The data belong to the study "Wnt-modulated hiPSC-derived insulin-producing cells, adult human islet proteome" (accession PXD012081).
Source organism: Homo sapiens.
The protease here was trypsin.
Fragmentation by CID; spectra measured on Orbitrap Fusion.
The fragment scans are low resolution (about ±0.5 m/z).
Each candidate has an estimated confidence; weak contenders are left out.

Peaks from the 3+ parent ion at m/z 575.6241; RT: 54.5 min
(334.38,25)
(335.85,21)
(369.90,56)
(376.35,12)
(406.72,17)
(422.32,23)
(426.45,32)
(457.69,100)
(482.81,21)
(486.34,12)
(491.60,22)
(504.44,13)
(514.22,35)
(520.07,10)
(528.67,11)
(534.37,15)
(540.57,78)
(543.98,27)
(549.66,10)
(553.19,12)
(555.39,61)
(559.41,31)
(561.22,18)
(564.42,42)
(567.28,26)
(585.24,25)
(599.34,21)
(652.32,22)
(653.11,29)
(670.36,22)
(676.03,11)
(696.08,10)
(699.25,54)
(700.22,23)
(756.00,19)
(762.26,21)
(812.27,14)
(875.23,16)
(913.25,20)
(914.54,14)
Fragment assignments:
| m/z | ion |
|---|---|
| 585.24 | y4 |
| 699.25 | y5 |
| 812.27 | y6 |
| 406.72 | y6²⁺ |
| 528.67 | y8²⁺ |
| 486.34 | b2 |
| 599.34 | b3 |
| 670.36 | b4 |
| 457.69 | b6²⁺ |
| 514.22 | b7²⁺ |
| 696.08 | b10²⁺ |
| 652.32 | b9²⁺ or b4-H2O |
| 700.22 | y5+i |
Plausible peptides: {"[TMT6plex]-QQIANELNYSC[Carbamidomethyl]R": 0.99}
Modifications: a TMT 6/10/11-plex tag on the N-terminus and carbamidomethylation on C11 | Elemental formula: C69[13C]4H118N21[15N]O24S | Mass error: -0.6 ppm | Explained intensity: 35% | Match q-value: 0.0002 | Protein: WASH complex subunit 5 (WASHC5, Q12768) | Protein positions: 959-970 | Precursor neutral mass: 1723.850 Da | Residues whose order the peaks leave open: Q1-Q2, N5-E6, Y9-S10, C11-R12